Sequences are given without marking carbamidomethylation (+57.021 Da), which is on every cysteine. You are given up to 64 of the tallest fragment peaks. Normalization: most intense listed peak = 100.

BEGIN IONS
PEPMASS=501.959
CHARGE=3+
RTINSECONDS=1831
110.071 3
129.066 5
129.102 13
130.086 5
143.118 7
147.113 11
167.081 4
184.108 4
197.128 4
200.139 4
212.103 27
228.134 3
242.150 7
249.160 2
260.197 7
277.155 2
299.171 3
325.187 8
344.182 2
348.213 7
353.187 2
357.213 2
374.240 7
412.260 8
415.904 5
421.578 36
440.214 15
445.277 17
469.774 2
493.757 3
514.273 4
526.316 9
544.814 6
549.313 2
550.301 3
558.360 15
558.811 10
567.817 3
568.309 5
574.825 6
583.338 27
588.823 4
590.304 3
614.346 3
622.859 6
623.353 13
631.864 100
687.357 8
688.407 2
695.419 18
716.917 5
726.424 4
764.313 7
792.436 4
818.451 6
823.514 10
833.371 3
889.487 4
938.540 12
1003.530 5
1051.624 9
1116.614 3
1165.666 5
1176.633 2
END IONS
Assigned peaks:
ion	m/z
imm H	110.071
b2	129.066
y1-H2O	129.102
y1-NH3	130.086
y1	147.113
int PN-CO	184.108
int NL-CO	200.139
int PN	212.103
int NL	228.134
b3	242.150
y2	260.197
int IAN	299.171
int LPN	325.187
y6++	348.213
y3-NH3	357.213
y3	374.240
y7++	412.260
y11+++	421.578
int PNLD	440.214
y4	445.277
y8++	469.774
y9++	526.316
y5	558.360
int PNLDK	568.309
y10-NH3++	574.825
y10++	583.338
y11-H2O++	622.859
y11-NH3++	623.353
y11++	631.864
y12++	688.407
y6	695.419
y13++	716.917
y7	823.514
y8	938.540
y9	1051.624
y10	1165.666
Top candidate: AGLPNLDKHIANLK - 0.99
Mods: none
Backbone bonds with an ion: 13 of 13
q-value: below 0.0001
Protein match: Formate--tetrahydrofolate ligase (fhs, A0A2D3NBK1)
Taxon: Prevotella intermedia
Stretches of unproven order: none

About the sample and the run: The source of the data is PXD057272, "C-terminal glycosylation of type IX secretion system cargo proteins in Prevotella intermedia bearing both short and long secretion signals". Sample organism: Prevotella intermedia ATCC 25611 = DSM 20706. Recorded for this sample: strain: ATCC 25611; medium: brain-heart infusion and tryptic soy broth with hemin, vitamin K and cysteine; time: 24 h growth. Digestion was done with trypsin. Measurements were performed with Orbitrap Fusion Lumos as the instrument.